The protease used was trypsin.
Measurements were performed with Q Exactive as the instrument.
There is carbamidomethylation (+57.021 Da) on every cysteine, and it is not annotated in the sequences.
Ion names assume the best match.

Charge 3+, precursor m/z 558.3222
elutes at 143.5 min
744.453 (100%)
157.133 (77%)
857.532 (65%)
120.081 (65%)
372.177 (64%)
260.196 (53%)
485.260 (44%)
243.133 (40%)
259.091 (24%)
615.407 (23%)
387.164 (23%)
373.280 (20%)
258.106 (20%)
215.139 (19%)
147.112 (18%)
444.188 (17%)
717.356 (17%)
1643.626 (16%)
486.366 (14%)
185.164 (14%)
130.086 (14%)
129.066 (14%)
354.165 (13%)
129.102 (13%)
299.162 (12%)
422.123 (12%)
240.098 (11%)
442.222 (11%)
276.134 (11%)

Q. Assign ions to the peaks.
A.
120.081,Imm-F
129.066,int(GA)
129.102,y1-H2O
130.086,y1-NH3
147.112,y1
157.133,a2
215.139,int(IE-CO)
240.098,int(EQ-H2O)
243.133,int(IE)
258.106,int(EQ)
259.091,int(EE)
260.196,y2
276.134,int(QF)
354.165,int(IEE-H2O)
372.177,int(IEE)
373.280,y3
442.222,b4
485.260,int(IEEL)
486.366,y4
615.407,y5
717.356,b7
744.453,y6
857.532,y7

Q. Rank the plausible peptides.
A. AIEQFGAVIEELLLK, 99%

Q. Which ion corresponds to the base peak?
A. m/z 744.453 is y6: the last 6 residues (EELLLK), charge 1+.

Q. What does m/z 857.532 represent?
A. m/z 857.532 = y7; the last 7 residues (IEELLLK), charge 1+.

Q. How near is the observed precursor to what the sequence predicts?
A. Computed m/z 558.3222, giving 0.0 ppm error.